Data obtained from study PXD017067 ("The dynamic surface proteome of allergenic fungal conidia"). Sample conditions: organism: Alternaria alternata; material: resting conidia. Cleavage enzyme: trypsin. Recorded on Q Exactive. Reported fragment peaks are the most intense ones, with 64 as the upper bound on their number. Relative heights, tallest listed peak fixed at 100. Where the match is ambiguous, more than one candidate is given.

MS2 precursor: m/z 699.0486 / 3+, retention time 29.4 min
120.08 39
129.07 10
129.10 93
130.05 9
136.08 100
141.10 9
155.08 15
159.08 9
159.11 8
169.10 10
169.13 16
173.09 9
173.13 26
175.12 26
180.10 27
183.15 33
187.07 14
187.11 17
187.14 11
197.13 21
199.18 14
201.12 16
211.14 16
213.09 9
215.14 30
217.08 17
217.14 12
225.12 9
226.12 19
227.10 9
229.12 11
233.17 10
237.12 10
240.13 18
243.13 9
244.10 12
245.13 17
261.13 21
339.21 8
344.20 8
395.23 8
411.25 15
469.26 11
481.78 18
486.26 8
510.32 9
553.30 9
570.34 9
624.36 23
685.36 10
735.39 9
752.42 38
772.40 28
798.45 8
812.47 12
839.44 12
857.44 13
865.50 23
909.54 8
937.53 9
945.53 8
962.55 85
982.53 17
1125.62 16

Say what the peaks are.
imm. Y at 136.08, y(1) at 175.12, a(2) at 215.14, b(2)-H2O at 225.12, b(2) at 243.13, PLQ internal at 339.21, y(3) at 411.25, y(8)++ at 481.78, y(4) at 510.32, b(5)-H2O at 553.30, y(5) at 624.36, y(6)-NH3 at 735.39, y(6) at 752.42, b(8)-H2O at 839.44, b(8) at 857.44, y(7) at 865.50, y(8)-NH3 at 945.53, y(8) at 962.55, y(9) at 1125.62

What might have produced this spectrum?
EIEKATQGIYPLQNVHVR
Assignment confidence: confident, 99%
Not ruled out: none in contention

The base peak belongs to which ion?
The peak at m/z 136.08 is imm. Y: the immonium ion of tyrosine.

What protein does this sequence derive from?
Small ribosomal subunit protein eS1 (RPS1, A0A177DKQ3, Alternaria alternata), residues 195 to 212.

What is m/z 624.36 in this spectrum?
Ion: y(5). m/z: 624.36. Corresponds to the last 5 residues (NVHVR), charge 1+.

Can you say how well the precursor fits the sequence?
Error in ppm: +0.9 (calculated m/z 699.0480).